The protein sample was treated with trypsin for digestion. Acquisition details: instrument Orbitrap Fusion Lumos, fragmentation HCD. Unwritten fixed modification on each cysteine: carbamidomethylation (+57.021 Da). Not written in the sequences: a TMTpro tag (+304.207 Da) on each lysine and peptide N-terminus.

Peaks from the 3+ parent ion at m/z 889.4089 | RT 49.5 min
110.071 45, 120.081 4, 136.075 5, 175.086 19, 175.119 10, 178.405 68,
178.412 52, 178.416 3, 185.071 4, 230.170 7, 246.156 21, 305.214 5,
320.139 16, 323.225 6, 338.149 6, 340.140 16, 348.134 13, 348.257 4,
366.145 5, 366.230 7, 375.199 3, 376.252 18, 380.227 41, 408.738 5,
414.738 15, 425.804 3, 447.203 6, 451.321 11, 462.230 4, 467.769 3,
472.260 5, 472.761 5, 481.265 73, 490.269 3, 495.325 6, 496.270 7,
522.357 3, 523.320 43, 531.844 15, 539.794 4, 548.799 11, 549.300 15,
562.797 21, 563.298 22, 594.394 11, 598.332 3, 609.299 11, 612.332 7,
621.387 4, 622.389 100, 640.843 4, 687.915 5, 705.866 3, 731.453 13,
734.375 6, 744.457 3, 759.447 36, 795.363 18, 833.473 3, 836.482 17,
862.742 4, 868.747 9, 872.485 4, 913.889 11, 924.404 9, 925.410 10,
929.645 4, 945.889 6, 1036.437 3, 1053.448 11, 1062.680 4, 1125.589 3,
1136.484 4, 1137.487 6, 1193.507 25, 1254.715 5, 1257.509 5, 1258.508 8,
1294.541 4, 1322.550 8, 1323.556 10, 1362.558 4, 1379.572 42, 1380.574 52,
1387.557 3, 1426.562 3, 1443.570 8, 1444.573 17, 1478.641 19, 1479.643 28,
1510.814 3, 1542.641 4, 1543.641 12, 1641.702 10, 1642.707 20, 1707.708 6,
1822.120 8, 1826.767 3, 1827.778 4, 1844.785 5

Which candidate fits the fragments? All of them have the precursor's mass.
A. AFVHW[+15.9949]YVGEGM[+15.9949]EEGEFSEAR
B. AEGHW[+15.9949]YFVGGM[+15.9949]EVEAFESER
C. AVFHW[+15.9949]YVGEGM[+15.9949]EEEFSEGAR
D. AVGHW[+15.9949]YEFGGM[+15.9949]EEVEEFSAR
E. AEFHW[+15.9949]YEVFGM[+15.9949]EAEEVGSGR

The answer is A. b and y ions with a match: 20 for A, 2 for B, 16 for C, 4 for D and 3 for E.

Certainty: probable, 90%
Assignments: immonium H at 110.071, immonium F at 120.081, immonium Y at 136.075, y1 at 175.119, y2 at 246.156, tag ion at 305.214, int(W[+15.9949]Y-CO) at 338.149, int(HW[+15.9949]) at 340.140, a1 at 348.257, int(W[+15.9949]Y) at 366.145, y3 at 375.199, b1 at 376.252, b4^2+ at 380.227, y4 at 462.230, b5-H2O^2+ at 472.260, b5-H2O^2+ 13C at 472.761, b5^2+ at 481.265, a2 at 495.325, b2 at 523.320, b6^2+ at 562.797, b6^2+ 13C at 563.298, a3 at 594.394, y5 at 609.299, b7^2+ at 612.332, b3 at 622.389, b8^2+ at 640.843, a4 at 731.453, b4 at 759.447, y7 at 795.363, y8 at 924.404, y8 13C at 925.410, y9 at 1053.448, y10-CH4SO at 1136.484, y19-NH3^2+ at 1137.487, y11-CH4SO at 1193.507, y11 at 1257.509, y11 13C at 1258.508, y12-CH4SO at 1322.550, y12-CH4SO 13C at 1323.556, y13-CH4SO at 1379.572, y13-CH4SO 13C at 1380.574, y13 at 1443.570, y14-CH4SO at 1478.641, y14-CH4SO 13C at 1479.643, y14 at 1542.641, y15-CH4SO at 1641.702